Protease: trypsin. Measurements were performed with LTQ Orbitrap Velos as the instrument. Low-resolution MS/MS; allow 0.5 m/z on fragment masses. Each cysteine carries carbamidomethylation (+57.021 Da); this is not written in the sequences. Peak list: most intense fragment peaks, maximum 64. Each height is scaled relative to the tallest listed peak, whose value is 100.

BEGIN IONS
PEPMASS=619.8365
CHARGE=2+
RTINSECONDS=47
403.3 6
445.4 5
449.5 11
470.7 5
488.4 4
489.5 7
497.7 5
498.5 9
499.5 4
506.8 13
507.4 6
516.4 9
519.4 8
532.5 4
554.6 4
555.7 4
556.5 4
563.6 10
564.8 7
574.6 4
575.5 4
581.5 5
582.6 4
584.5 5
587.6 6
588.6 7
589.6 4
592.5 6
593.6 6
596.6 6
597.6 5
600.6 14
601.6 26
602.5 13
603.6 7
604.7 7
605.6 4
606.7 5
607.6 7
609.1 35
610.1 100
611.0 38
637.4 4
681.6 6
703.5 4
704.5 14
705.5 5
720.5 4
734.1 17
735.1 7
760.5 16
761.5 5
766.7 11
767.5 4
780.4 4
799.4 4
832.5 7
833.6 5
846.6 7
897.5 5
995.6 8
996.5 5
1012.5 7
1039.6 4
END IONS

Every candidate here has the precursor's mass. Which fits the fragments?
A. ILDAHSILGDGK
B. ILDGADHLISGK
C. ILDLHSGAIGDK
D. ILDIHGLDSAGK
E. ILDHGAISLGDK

E. Matched b and y ions stand at 8 for A, 6 for B, 7 for C, 6 for D and 11 for E.

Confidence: confident
Interpreted peaks:
mz,ion
449.5,y9^2+
506.8,y10^2+
519.4,y5
563.6,y11^2+
703.5,y7
720.5,b7
760.5,y8
761.5,y8 isotope
897.5,y9
995.6,y10-NH3
996.5,y10-NH3 isotope
1012.5,y10